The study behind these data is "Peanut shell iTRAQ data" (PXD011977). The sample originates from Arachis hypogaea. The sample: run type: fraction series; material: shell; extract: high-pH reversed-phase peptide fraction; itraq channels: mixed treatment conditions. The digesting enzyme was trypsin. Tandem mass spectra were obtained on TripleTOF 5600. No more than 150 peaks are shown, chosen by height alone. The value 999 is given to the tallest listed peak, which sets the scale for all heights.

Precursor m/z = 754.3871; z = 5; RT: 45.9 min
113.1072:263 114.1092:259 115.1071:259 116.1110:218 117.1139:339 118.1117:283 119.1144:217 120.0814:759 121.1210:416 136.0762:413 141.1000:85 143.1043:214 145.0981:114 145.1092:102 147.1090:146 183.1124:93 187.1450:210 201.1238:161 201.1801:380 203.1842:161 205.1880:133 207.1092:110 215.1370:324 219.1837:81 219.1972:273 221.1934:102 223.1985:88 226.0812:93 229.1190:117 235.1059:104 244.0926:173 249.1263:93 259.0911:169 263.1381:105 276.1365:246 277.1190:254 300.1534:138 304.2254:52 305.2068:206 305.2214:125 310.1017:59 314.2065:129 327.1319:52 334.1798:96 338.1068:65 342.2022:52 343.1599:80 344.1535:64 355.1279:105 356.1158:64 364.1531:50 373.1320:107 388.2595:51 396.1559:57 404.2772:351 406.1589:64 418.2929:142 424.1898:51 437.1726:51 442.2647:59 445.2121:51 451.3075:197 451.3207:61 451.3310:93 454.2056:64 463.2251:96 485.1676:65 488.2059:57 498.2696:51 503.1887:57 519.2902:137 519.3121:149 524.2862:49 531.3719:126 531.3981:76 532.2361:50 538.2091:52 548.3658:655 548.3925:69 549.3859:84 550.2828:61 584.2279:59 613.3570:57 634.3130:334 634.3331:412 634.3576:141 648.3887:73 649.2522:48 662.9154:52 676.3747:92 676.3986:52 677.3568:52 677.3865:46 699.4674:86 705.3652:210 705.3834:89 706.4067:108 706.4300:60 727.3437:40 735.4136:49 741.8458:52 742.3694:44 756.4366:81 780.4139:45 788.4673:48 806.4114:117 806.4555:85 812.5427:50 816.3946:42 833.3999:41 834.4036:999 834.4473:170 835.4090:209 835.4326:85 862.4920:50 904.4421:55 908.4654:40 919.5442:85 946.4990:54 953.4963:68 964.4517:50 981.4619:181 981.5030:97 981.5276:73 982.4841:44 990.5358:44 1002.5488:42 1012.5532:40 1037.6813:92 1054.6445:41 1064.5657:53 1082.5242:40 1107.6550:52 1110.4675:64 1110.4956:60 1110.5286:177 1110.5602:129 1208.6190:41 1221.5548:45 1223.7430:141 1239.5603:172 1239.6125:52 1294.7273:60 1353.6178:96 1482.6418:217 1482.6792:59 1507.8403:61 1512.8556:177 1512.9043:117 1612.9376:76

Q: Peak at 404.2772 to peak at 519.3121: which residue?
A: The spacing of 115.0349 matches aspartate (D), whose residue mass is 115.0269.

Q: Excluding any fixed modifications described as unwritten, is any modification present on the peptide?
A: Yes, the peptide is modified: an iTRAQ 8-plex tag on the N-terminus, an iTRAQ 8-plex tag on K24 and an iTRAQ 8-plex tag on K26.

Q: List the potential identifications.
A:
* [+304.2054]-VDDAEFEENEVYAIDIVTSTGEGK[+304.2054]PK[+304.2054] (prob. 0.99)

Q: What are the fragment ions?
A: y_1 at 451.32, y_2 at 548.37, y_4 at 1037.68, y_6 at 1223.74, y_7^3 at 442.26, y_8^2 at 706.43, y_9 at 1512.90, b_1 at 404.28, b_2 at 519.31, b_3 at 634.33, b_4 at 705.37, b_5 at 834.40, b_6 at 981.46, b_7 at 1110.53, b_8 at 1239.56, b_9 at 1353.62, b_10 at 1482.64, b_5-H2O at 816.39, b_8-H2O at 1221.55, a_5 at 806.41, a_7 at 1082.52, internal-GEG-H2O at 226.08, internal-GEG at 244.09, internal-AID at 300.15, internal-IVT at 314.21, internal-IDI at 342.20, internal-NEV at 343.16, internal-EEN at 373.13, internal-EFE at 406.16, imm. Y at 136.08, tag reporter at 113.11, tag reporter at 114.11, tag reporter at 115.11, tag reporter at 116.11, tag reporter at 117.11, tag reporter at 118.11, tag reporter at 119.11, tag reporter at 121.12, b_5 M+1 at 835.41

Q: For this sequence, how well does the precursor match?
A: The calculated value is m/z 754.3984, and the resulting error is -15.0 ppm.

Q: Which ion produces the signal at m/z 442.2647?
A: The peak at m/z 442.2647 is assigned to y_7^3, which represents the last 7 residues (TGEGKPK), charge 3+.

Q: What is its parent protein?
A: ERBB-3 BINDING PROTEIN 1 (Ahy_B04g071034, A0A444ZJQ9), residues 209 to 234 (shared; other genes: 1).